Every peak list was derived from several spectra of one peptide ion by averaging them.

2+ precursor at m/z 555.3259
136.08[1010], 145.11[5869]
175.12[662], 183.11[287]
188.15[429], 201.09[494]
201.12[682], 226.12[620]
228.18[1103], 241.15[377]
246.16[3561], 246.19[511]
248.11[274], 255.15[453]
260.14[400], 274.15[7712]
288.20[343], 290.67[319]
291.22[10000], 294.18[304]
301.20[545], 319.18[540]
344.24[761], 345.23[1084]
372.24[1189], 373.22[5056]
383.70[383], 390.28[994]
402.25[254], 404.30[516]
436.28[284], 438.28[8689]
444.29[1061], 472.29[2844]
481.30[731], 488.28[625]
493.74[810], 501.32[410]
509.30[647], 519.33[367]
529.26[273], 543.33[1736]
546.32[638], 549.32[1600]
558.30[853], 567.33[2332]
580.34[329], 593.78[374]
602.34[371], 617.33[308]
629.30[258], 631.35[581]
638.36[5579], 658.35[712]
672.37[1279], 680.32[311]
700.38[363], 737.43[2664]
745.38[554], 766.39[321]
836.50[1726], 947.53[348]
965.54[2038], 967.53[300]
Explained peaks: 291.22 y1+ +K(itraq4) | 438.28 y2+ +F | 567.33 y3+ +E | 638.36 y4+ +A | 737.43 y5+ +V | 836.50 y6+ +V | 274.15 b1+ +(itraq4)-E | 373.22 b2+ +V | 472.29 b3+ +V | 543.33 b4+ +A | 672.37 b5+ +E | 549.32 y3-H2O+ | 246.16 a1+ | 345.23 a2+ | 444.29 a3+ | 546.32 p-H2O++ | 201.09 AE internal | 145.11 tag ion
Top candidate: (itraq4)-EVVAEFK(itraq4) (0.99)
PTMs: an iTRAQ 4-plex tag on the N-terminus and an iTRAQ 4-plex tag on K7
Monoisotopic mass: 1108.6372 Da
Matched intensity: 72%
Cleavages seen: 6 of 6

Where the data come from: Organism of origin: Plasmodium falciparum. Which fragmentation method? HCD.